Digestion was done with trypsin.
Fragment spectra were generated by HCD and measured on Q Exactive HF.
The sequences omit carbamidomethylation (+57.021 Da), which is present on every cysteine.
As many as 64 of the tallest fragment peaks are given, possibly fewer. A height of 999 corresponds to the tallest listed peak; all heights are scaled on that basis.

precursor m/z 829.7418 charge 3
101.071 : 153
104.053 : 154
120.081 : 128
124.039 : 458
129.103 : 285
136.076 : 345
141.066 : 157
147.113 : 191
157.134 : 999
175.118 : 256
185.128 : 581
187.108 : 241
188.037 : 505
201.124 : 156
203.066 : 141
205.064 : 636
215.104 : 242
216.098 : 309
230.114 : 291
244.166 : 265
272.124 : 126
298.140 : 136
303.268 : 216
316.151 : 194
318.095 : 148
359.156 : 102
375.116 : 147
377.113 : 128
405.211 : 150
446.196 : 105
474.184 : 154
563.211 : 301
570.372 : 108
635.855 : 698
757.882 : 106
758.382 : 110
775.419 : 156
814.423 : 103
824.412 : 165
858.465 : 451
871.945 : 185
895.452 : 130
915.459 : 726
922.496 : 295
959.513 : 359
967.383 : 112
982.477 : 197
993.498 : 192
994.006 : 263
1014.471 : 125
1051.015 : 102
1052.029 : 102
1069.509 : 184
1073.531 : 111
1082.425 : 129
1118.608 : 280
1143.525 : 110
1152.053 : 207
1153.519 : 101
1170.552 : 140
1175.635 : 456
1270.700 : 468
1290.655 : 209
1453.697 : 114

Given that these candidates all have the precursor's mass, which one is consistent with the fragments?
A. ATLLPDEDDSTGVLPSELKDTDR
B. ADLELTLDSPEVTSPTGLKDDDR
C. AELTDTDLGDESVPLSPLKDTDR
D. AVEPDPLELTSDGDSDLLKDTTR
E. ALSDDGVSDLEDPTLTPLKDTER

E, i.e. ALSDDGVSDLEDPTLTPLKDTER.

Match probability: 0.99
Marked peaks: 175.12 -> y1 | 405.21 -> y3 | 858.47 -> y7 | 959.51 -> y8 | 1270.70 -> y11 | 635.86 -> y11^2+ | 757.88 -> y13^2+ | 814.42 -> y14^2+ | 871.95 -> y15^2+ | 915.46 -> y16^2+ | 993.50 -> y18^2+ | 1051.02 -> y19^2+ | 1152.05 -> y21^2+ | 185.13 -> b2 | 316.15 -> y5-17^2+ | 1143.53 -> y21-17^2+ | 157.13 -> a2 | 244.17 -> a3 | 272.12 -> int(DGV) | 318.10 -> int(SDD) | 359.16 -> int(DGVS) | 375.12 -> int(SDDG) | 758.38 -> y13^2+ isotope | 994.01 -> y18^2+ isotope
Looks chimeric with: GM[+15.9949]YDGPVFDLTTTPK (2+, m/z 829.39): 147.11 -> y1 | 205.06 -> b2 | 775.42 -> y7 | 1118.61 -> y10 | 1175.64 -> y11 | 1290.66 -> y12